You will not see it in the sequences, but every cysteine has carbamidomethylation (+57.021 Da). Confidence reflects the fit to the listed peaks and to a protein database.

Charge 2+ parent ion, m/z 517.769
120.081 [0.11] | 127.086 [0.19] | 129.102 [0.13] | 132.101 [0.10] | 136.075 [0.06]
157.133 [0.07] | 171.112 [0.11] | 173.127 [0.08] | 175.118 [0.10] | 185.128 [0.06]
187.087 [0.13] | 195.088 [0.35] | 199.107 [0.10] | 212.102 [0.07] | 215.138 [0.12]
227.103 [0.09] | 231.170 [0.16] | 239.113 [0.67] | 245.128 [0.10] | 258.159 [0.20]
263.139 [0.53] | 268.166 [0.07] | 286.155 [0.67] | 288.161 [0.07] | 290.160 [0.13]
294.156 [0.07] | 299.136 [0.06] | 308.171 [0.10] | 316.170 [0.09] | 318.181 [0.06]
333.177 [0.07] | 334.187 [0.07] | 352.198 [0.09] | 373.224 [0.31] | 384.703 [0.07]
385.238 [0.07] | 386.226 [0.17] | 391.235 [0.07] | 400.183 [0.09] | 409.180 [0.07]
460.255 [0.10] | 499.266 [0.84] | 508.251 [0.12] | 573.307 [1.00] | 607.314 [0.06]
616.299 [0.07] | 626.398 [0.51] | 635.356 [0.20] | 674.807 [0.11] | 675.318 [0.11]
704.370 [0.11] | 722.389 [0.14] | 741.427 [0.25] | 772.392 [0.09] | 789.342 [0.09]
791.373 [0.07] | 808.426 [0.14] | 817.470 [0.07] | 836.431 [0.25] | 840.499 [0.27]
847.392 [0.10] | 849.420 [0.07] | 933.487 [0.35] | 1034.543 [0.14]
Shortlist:
  TPNSPFKPF 99%
Molecular formula: C50H71N11O13; Matched intensity: 25%; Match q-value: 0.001; Precursor neutral mass: 1033.523 Da; Order taken from the database: P5-F6, P8-F9
Assignments:
mz,ion
263.139,y2
933.487,y8
373.224,y3-H2O
836.431,y7
635.356,y5
722.389,y6
120.081,F immonium
171.112,a2
704.370,y6-H2O
199.107,b2
245.128,y2-H2O
460.255,int SPFK
772.392,b7
400.183,b4
391.235,y3
299.136,int PNS
318.181,y5^2+

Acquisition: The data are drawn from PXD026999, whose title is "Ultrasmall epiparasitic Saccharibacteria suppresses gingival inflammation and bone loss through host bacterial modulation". Sample species: Schaalia odontolytica. Sample conditions: material: cell wall; medium: brain heart infusion (BHI) broth; time: 24 h growth; extract: mutanolysin-released cell wall proteins. Enzyme used for proteolysis: trypsin. The mass spectrometer used for acquisition was Orbitrap Fusion.